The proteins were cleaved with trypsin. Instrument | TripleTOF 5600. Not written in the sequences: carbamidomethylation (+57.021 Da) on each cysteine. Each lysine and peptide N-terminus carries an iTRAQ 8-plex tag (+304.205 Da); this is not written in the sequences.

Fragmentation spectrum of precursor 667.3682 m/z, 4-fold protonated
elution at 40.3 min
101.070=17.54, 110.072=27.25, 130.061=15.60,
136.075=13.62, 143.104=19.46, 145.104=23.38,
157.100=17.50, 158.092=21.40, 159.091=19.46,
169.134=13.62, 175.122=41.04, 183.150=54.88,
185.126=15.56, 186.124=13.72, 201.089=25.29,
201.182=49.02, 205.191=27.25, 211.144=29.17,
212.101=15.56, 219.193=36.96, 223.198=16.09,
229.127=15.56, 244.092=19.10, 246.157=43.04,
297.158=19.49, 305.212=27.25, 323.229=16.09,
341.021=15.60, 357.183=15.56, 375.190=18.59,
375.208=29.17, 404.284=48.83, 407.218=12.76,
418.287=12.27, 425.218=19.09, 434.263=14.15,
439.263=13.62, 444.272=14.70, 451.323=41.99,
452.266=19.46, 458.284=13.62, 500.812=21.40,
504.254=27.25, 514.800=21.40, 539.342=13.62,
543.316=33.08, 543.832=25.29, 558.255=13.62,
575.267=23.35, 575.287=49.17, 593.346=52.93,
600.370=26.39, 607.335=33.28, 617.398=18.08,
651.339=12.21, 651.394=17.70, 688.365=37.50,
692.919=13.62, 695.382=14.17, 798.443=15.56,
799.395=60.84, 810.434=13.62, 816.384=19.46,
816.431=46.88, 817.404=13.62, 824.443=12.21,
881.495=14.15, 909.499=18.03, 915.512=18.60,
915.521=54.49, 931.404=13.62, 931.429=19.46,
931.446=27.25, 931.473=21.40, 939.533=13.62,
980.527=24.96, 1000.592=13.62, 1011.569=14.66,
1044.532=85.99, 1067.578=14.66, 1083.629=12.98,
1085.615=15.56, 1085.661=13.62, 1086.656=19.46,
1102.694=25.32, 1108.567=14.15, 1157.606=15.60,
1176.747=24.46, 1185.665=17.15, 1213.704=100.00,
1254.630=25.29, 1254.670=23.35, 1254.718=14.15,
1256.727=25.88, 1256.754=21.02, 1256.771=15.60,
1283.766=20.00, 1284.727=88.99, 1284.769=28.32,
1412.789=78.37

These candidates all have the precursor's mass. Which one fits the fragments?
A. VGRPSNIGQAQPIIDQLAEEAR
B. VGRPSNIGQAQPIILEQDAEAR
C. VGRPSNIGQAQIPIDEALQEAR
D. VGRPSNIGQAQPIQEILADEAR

A
Count of matched b and y ions: 16 for A, 13 for B, 13 for C and 12 for D.

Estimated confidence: secure
Annotation: 175.122 = y1 +R, 246.157 = y2 +A, 575.287 = y5 +AEE, 688.365 = y6 +L, 816.431 = y7 +Q, 931.446 = y8 +D, 1044.532 = y9 +I, 1157.606 = y10 +I, 1254.670 = y11 +P, 404.284 = b1 +V, 617.398 = b3 +GR, 915.521 = b6 +PSN, 543.316 = b8++ +IG, 1213.704 = b9 +Q, 1284.727 = b10 +A, 1412.789 = b11 +Q, 158.092 = y1-NH3, 229.127 = y2-NH3, 357.183 = y3-H2O, 558.255 = y5-NH3, 799.395 = y7-NH3, 600.370 = b3-NH3, 1011.569 = b7-NH3, 297.158 = internal-AQP, 101.070 = Imm-Q, 305.212 = whole tag